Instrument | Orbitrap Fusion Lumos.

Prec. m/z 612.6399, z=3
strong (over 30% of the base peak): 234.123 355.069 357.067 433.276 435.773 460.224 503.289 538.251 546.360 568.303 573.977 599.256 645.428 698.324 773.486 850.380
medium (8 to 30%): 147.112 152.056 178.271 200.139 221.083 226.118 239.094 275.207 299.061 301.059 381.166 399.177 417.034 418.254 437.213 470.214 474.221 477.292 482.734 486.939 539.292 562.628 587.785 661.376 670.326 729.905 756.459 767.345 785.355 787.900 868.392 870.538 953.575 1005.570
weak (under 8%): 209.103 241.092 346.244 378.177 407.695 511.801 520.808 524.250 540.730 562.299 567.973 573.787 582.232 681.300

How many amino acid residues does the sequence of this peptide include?
Number of residues: 16.

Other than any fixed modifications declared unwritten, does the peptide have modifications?
Yes. What should be reported: phosphorylation on T8.

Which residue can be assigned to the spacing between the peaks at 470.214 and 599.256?
Gap: 129.042 | Match: glutamate (E) | Residue mass: 129.043

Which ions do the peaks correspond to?
147.112 y1 +K
275.207 y2 +K
346.244 y3 +A
433.276 y4 +S
546.360 y5 +L
645.428 y6 +V
773.486 y7 +Q
870.538 y8 +P
435.773 y8++
787.900 y14++
399.177 b3 +NFH
470.214 b4 +A
599.256 b5 +E
698.324 b6 +V
785.355 b7 +S
756.459 y7-NH3
953.575 y9-H3PO4
477.292 y9-H3PO4++
520.808 y10-H3PO4++
381.166 b3-H2O
582.232 b5-NH3
681.300 b6-NH3
767.345 b7-H2O
868.392 b8-H3PO4
234.123 a2
670.326 a6
200.139 AK internal
209.103 HA internal
226.118 PQ internal
437.213 HAEV internal

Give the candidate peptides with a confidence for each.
{"NFHAEVST(+79.97)PQVLSAKK": 0.98}

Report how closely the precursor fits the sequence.
Error 0.0 ppm vs. calculated m/z 612.6399.

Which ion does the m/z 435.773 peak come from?
Ion: y8++. m/z: 435.773. Corresponds to the last 8 residues (PQVLSAKK), charge 2+.

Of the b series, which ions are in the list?
b3, b4, b5, b6 and b7.